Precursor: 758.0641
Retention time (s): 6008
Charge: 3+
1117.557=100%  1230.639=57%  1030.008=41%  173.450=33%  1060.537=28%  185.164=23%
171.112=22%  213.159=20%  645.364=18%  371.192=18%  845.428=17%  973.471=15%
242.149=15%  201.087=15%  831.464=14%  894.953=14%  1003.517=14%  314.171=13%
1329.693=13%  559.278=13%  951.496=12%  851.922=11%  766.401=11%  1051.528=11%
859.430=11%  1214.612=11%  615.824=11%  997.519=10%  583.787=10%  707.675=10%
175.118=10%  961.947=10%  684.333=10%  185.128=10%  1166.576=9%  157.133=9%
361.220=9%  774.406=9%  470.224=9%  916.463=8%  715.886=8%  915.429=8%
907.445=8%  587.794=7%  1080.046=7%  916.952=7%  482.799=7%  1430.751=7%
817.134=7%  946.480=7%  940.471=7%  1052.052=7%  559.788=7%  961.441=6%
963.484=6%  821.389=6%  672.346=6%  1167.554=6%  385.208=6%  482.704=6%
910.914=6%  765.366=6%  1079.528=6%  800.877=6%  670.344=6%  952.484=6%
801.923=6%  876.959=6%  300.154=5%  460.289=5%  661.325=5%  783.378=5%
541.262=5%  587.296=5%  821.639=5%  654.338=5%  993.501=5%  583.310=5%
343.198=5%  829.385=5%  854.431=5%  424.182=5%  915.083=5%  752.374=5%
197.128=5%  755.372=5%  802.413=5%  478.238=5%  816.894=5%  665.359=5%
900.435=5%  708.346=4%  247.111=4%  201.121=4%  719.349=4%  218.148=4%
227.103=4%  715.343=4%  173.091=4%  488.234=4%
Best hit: AVAELADATTVIGGGDSVNAVK[Carboxymethyl]R (confidence 0.75)
Measured neutral mass: 2271.170 Da
Fragment assignments: 175.12 y1 | 361.22 y2 | 460.29 y3 | 645.36 y5 | 831.46 y7 | 946.48 y8 | 1003.52 y9 | 1060.54 y10 | 1117.56 y11 | 559.28 y11^2 | 1230.64 y12 | 615.82 y12^2 | 1329.69 y13 | 665.36 y13^2 | 1430.75 y14 | 715.89 y14^2 | 766.40 y15^2 | 801.92 y16^2 | 859.43 y17^2 | 894.95 y18^2 | 951.50 y19^2 | 1051.53 y21^2 | 171.11 b2 | 242.15 b3 | 371.19 b4 | 670.34 b7 | 343.20 a4 | 752.37 parent-17^3 | 157.13 LA-28 internal | 173.09 AT internal | 185.13 LA internal | 185.16 VI-28 internal | 201.09 AE internal | 201.12 TV internal | 213.16 VI internal | 300.15 VAE internal | 314.17 AEL internal | 385.21 AELA internal

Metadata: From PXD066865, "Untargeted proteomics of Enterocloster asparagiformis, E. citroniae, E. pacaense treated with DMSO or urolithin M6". Conditions of this sample: material: cell lysate; treatment: vehicle (DMSO); time: 4 h. The proteins underwent trypsin digestion. These spectra were measured on Orbitrap Fusion.